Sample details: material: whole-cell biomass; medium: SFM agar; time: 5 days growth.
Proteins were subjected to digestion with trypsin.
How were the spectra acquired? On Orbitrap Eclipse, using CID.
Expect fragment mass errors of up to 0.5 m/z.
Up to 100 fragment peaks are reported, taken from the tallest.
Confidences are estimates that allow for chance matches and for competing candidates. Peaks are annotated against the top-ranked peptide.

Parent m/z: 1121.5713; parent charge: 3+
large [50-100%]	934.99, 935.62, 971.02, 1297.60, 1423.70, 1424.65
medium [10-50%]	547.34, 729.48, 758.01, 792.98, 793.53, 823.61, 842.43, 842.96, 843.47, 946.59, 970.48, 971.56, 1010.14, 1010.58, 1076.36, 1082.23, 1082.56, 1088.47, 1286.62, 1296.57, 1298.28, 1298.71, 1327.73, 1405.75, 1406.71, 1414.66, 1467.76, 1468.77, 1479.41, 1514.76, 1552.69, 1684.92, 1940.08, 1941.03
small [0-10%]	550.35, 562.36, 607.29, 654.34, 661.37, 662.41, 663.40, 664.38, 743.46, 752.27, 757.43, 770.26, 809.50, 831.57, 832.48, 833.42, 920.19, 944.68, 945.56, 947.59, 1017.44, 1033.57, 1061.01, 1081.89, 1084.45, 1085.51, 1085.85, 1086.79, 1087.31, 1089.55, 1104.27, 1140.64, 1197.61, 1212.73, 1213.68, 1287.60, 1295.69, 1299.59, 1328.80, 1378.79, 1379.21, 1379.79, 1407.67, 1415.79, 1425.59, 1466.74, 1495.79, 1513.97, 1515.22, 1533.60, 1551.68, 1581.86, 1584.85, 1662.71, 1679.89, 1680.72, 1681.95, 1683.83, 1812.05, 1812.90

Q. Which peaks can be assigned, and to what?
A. 971.02 (b_16^2), 1297.60 (b_22^2), 934.99 (b_15^2), 1424.65 (y_13 M+1), 1423.70 (y_13), 842.43 (b_5), 792.98 (b_12^2), 1941.03 (b_16 M+1), 547.34 (b_2), 1940.08 (b_16), 1414.66 (b_24^2), 1514.76 (b_26^2), 1327.73 (b_10), 757.43 (b_11^2), 1084.45 (y_10), 1551.68 (y_15), 1379.21 (b_23^2), 1584.85 (b_12), 1679.89 (y_16), 1683.83 (b_13), 1495.79 (b_11-H2O), 743.46 (b_4), 1328.80 (b_10 M+1), 770.26 (y_7), 1085.51 (y_10 M+1), 1680.72 (y_16 M+1), 1197.61 (y_11), 1513.97 (b_11), 1812.05 (b_14), 752.27 (y_7-H2O), 1212.73 (b_9), 607.29 (y_6), 1812.90 (b_14 M+1)

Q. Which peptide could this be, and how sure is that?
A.
1) (+304.21)-EIPVVEAGLDWAVQGAPELSQVYAEASET (confident, 99%)

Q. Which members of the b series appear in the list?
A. b2, b4, b5, b9, b10, b11, b12, b13, b14, b15, b16, b22, b23, b24 and b26.

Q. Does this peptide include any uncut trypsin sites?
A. No site was missed.